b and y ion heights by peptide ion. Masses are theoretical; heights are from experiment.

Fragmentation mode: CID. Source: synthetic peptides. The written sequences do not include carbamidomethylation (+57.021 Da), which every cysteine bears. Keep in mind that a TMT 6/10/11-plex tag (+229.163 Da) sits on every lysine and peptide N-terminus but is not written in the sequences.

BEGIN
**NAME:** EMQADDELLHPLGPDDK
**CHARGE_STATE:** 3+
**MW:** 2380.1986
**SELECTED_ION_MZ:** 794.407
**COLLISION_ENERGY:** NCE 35
#Mass	I %	label
352.195	1	y4++
359.213	2	b1
376.276	18	y1
380.706	2	y5++
485.774	21	y7++
490.253	3	b2
491.303	14	y2
554.303	9	y8++
606.330	3	y3
610.845	2	y9++
618.312	4	b3
667.388	2	y10++
689.349	4	b4
703.382	19	y4
706.340	44	b10++
731.909	10	y11++
754.866	3	b11++
760.404	30	y5
804.376	10	b5
811.408	12	b12++
839.919	21	b13++
873.488	11	y6
882.454	2	y14++
888.445	3	b14++
919.403	14	b6
945.959	11	b15++
946.484	9	y15++
970.541	100	y7
1003.472	9	b16++
1012.004	3	y16++
1048.445	17	b7
1107.600	4	y8
1161.530	19	b8
1274.614	55	b9
1411.672	11	b10
END

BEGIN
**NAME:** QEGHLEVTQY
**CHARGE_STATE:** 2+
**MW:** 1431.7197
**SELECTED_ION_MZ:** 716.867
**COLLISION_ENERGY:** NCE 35
#Mass	I %	label
310.140	5	y2
358.229	2	b1
397.722	5	b5++
411.187	11	y3
462.243	37	b6++
487.271	5	b2
510.256	4	y4
511.777	55	b7++
544.293	4	b3
562.301	25	b8++
626.330	100	b9++
639.298	4	y5
681.352	14	b4
752.383	2	y6
794.436	17	b5
923.478	25	b6
946.463	3	y8
1022.547	52	b7
1075.505	1	y9
1123.594	19	b8
END

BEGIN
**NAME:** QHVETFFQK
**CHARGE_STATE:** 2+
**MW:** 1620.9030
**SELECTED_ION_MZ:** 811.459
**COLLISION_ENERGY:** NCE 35
#Mass	I %	label
358.229	57	b1
376.276	32	y1
486.261	5	b6++
495.288	59	b2
504.334	27	y2
594.356	63	b3
623.825	3	b8++
632.848	33	y8++
651.403	49	y3
723.399	62	b4
798.471	29	y4
824.446	10	b5
899.519	73	y5
971.515	21	b6
1028.561	100	y6
1118.583	21	b7
1127.630	62	y7
1246.642	30	b8
1264.689	90	y8
END

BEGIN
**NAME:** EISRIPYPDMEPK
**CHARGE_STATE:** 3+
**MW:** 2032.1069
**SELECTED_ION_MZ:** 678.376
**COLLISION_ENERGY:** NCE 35
#Mass	I %	label
358.219	5	b4++
359.213	6	b1
376.276	7	y1
463.287	1	b6++
472.297	4	b2
473.328	44	y2
544.819	8	b7++
554.781	2	y7++
559.329	2	b3
593.345	4	b8++
602.371	11	y3
603.307	6	y8++
650.859	100	b9++
659.849	12	y9++
715.430	4	b4
716.379	6	b10++
733.412	29	y4
737.900	1	y10++
781.416	28	y11++
828.514	3	b5
829.427	8	b12++
837.958	14	y12++
848.439	2	y5
945.491	10	y6
1088.630	3	b7
1205.607	2	y8
1300.710	2	b9
1560.793	2	b11
1561.825	1	y11
END

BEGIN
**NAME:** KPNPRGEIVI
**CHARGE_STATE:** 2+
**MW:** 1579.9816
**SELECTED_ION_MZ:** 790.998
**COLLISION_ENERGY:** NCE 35
#Mass	I %	label
231.170	1	y2
449.261	1	y8++
526.342	15	b5++
554.853	7	b6++
587.428	79	b1
619.375	70	b7++
675.917	54	b8++
684.481	2	b2
686.420	3	y6
725.451	85	b9++
783.472	29	y7
798.524	12	b3
895.577	1	b4
897.515	1	y8
994.568	100	y9
1237.742	1	b7
1350.826	2	b8
END

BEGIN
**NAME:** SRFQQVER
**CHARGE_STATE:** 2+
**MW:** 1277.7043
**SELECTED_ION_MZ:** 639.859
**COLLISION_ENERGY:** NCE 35
#Mass	I %	label
304.162	2	y2
374.719	2	b4++
403.230	3	y3
403.711	1	y6++
438.748	6	b5++
473.303	12	b2
481.762	5	y7++
488.282	10	b6++
531.289	6	y4
552.804	65	b7++
620.372	7	b3
659.347	3	y5
748.430	5	b4
806.416	22	y6
876.489	4	b5
975.557	9	b6
1104.600	100	b7
END

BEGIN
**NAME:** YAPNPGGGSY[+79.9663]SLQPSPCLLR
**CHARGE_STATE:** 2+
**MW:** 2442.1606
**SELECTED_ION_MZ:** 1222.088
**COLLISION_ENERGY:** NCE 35
#Mass	I %	label
393.234	25	b1
464.271	44	b2
561.318	4	y4
658.370	22	y5
675.366	57	b4
707.333	1	y11++
745.403	3	y6
750.849	1	y12++
772.419	3	b5
807.871	2	y14++
829.441	13	b6
836.382	4	y15++
842.455	100	y7
884.908	4	y16++
886.462	12	b7
943.484	8	b8
970.514	24	y8
990.456	9	y18++
1025.974	11	y19++
1030.516	6	b9
1083.598	11	y9
1170.630	12	y10
1273.545	3	b10
1360.577	3	b11
1413.660	4	y11
1473.661	11	b12
1500.692	6	y12
1557.713	8	y13
1601.720	51	b13
1614.735	10	y14
1671.756	14	y15
1768.809	49	y16
1785.805	2	b15
1882.857	14	b16
1979.905	29	y18
END

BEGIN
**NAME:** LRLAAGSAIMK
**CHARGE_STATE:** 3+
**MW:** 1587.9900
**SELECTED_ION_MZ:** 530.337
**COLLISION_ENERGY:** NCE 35
#Mass	I %	label
250.181	4	b2++
254.162	1	y2++
306.723	2	b3++
310.704	2	y3++
342.242	4	b4++
343.254	6	b1
376.276	41	y1
377.760	10	b5++
406.271	5	b6++
449.787	20	b7++
453.768	2	y7++
485.306	66	b8++
489.286	1	y8++
499.355	1	b2
507.316	100	y2
541.848	21	b9++
607.368	22	b10++
620.400	31	y3
623.879	3	y10++
683.477	1	b4
691.437	9	y4
754.514	2	b5
778.469	2	y5
811.535	3	b6
835.491	3	y6
898.567	5	b7
906.528	2	y7
969.604	18	b8
1082.688	5	b9
1090.649	1	y9
1213.729	1	b10
END